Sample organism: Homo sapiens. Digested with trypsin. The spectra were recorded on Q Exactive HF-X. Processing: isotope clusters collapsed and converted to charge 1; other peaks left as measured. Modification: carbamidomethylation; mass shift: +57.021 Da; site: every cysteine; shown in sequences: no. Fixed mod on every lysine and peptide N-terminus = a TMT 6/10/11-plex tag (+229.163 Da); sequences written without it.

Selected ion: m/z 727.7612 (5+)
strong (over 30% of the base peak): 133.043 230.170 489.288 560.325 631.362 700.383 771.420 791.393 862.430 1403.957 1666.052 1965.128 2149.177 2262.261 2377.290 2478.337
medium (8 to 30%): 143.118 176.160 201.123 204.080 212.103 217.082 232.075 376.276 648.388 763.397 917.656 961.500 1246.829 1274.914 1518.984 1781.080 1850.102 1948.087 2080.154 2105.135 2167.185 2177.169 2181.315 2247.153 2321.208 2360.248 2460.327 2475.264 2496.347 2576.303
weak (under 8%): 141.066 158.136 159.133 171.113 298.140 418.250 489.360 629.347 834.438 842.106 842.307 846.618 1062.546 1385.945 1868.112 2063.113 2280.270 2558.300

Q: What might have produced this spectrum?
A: TSAAACAVTDLS(ph)DDS(ph)DFDEKAKLK
Probability correct: 85%
Lower-ranked matches: TSAAACAVT(ph)DLSDDS(ph)DFDEKAKLK (confidence 10%)
The doubt is over which residue is modified.

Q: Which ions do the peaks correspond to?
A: 133.043 = C(cam) immonium, 143.118 = internal-AV-CO, 171.113 = internal-AV, 201.123 = internal-VT, 204.080 = internal-AC-CO, 217.082 = internal-TD, 230.170 = intact tag, 232.075 = internal-AC, 376.276 = y_1, 418.250 = b_2, 489.288 = b_3, 489.360 = y_2, 560.325 = b_4, 631.362 = b_5, 763.397 = a_6, 791.393 = b_6, 834.438 = a_7, 846.618 = y_3, 862.430 = b_7, 917.656 = y_4, 961.500 = b_8, 1062.546 = b_9, 1274.914 = y_5, 1385.945 = y_6-H2O, 1403.957 = y_6, 1518.984 = y_7, 1666.052 = y_8, 1781.080 = y_9, 1850.102 = y_10-H3PO4, 1948.087 = y_10, 1965.128 = y_11-H3PO4, 2063.113 = y_11, 2080.154 = y_12-H3PO4, 2247.153 = y_13-H3PO4, 2360.248 = y_14-H3PO4, 2475.264 = y_15-H3PO4, 2576.303 = y_16-H3PO4

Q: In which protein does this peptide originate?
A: Something about silencing protein 10 (UTP3, Q9NQZ2), residues 354 to 377.